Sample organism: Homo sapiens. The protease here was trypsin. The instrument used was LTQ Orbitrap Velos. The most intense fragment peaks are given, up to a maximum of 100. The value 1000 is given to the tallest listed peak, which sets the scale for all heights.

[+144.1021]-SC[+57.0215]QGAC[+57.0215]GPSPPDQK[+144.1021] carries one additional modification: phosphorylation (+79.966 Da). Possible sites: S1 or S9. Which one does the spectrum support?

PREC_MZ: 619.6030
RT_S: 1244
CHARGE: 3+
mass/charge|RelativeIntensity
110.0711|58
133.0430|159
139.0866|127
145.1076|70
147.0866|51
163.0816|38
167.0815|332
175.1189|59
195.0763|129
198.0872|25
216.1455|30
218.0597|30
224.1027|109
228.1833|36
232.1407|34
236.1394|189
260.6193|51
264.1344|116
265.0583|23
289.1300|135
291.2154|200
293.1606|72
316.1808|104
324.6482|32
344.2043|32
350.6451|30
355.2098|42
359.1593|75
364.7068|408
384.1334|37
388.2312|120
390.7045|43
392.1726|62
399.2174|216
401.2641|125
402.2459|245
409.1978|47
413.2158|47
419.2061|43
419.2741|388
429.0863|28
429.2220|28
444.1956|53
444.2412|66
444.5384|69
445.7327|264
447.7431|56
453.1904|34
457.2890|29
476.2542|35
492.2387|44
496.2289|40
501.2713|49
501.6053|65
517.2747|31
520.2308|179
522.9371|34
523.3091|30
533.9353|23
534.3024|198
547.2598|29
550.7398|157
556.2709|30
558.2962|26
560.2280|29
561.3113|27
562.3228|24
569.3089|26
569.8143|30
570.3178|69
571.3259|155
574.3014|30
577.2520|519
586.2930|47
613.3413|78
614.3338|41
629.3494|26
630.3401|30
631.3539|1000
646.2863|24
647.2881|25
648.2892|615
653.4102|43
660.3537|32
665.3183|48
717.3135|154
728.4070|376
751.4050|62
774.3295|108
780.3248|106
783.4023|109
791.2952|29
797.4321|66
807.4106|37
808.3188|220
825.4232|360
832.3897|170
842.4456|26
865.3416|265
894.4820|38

Result: site S9, [+144.1021]-SC[+57.0215]QGAC[+57.0215]GPS[+79.9663]PPDQK[+144.1021]. b4 at 577.2520, b5 at 648.2892 and b7 at 865.3416 can be matched with the modification on S9, but not with it on S1.

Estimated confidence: almost certain
Ions assigned:
* 133.0430 = immonium C(cam)
* 218.0597 = int. C[+57.0215]G
* 232.1407 = b1
* 265.0583 = int. PS[+79.9663]
* 291.2154 = y1
* 316.1808 = y4++
* 364.7068 = y5++
* 392.1726 = b2
* 399.2174 = y6-H3PO4++
* 401.2641 = y2-H2O
* 402.2459 = y2-NH3
* 419.2741 = y2
* 447.7431 = y7-H3PO4++
* 476.2542 = y8-H3PO4++
* 492.2387 = a3
* 517.2747 = y3-NH3
* 520.2308 = b3
* 534.3024 = y3
* 556.2709 = y9-H3PO4++
* 560.2280 = b4-NH3
* 577.2520 = b4
* 613.3413 = y4-H2O
* 631.3539 = y4
* 648.2892 = b5
* 728.4070 = y5
* 780.3248 = a6
* 791.2952 = b6-NH3
* 797.4321 = y6-H3PO4
* 808.3188 = b6
* 865.3416 = b7
* 894.4820 = y7-H3PO4